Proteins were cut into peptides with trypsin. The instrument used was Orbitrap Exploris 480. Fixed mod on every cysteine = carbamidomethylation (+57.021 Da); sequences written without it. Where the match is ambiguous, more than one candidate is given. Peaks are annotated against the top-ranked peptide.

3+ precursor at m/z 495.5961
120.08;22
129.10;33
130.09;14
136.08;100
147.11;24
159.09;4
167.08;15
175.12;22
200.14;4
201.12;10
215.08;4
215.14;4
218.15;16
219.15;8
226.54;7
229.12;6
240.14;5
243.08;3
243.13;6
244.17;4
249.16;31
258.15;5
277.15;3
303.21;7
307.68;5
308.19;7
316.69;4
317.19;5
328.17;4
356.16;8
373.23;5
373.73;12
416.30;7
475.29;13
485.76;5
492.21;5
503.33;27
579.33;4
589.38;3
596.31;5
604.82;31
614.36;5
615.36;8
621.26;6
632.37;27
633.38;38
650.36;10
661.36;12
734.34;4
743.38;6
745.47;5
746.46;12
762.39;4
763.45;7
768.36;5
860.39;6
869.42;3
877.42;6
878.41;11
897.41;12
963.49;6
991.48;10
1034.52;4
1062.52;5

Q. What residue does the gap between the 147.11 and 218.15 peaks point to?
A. The difference is 71.04, which corresponds to alanine (A), residue mass 71.04.

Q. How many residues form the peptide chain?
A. Its length is 13 residues.

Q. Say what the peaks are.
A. 147.11 is y1 +K, 218.15 is y2 +A, 475.29 is y5 +GSL, 604.82 is y11²⁺, 661.36 is y12²⁺ +I, 277.15 is b2 +YI, 596.31 is b4 +YR, 897.41 is b7 +GDE, 129.10 is y1-H2O, 130.09 is y1-NH3, 200.14 is y2-H2O, 201.12 is y2-NH3, 249.16 is a2, 869.42 is a7, 240.14 is internal IGS-H2O, 258.15 is internal IGS, 136.08 is Imm-Y

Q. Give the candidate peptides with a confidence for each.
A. YIYRGDEIGSLAK
Certainty: 0.99